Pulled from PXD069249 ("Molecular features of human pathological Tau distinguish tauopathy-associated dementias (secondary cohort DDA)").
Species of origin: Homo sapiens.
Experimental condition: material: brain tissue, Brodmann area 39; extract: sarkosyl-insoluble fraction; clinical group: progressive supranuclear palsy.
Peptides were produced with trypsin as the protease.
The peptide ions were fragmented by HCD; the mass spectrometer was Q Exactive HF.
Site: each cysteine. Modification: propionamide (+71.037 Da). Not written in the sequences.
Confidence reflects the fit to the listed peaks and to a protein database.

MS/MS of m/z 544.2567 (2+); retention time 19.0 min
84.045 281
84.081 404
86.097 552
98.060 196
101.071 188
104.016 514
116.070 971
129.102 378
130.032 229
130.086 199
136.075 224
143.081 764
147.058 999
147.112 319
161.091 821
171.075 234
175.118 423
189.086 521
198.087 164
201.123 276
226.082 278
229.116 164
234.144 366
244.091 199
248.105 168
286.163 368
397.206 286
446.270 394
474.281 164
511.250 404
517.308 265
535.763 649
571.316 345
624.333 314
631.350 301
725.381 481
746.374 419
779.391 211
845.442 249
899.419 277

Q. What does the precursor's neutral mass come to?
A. Computed: 1086.499 Da. Method: (m/z − 1.00728) × 2.

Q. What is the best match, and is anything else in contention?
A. STCTINYSK (prob. 99%)

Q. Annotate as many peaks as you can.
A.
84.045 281 n/a
84.081 404 immonium K-NH3
86.097 552 immonium L/I
98.060 196 n/a
101.071 188 n/a
104.016 514 n/a
116.070 971 n/a
129.102 378 y1-H2O
130.032 229 n/a
130.086 199 y1-NH3
136.075 224 immonium Y
143.081 764 n/a
147.058 999 n/a
147.112 319 y1
161.091 821 a2
171.075 234 b2-H2O
175.118 423 n/a
189.086 521 b2
198.087 164 n/a
201.123 276 n/a
226.082 278 n/a
229.116 164 n/a
234.144 366 y2
244.091 199 n/a
248.105 168 n/a
286.163 368 n/a
397.206 286 y3
446.270 394 n/a
474.281 164 n/a
511.250 404 y4
517.308 265 n/a
535.763 649 n/a
571.316 345 n/a
624.333 314 y5
631.350 301 n/a
725.381 481 y6
746.374 419 n/a
779.391 211 n/a
845.442 249 n/a
899.419 277 y7
Probable co-eluting peptide: QDVDNASLAR, 2+, precursor 544.77. Ions: 175.12 y1 | 244.09 b2 | 446.27 y4 | 517.31 y5 | 631.35 y6 | 746.37 y7 | 845.44 y8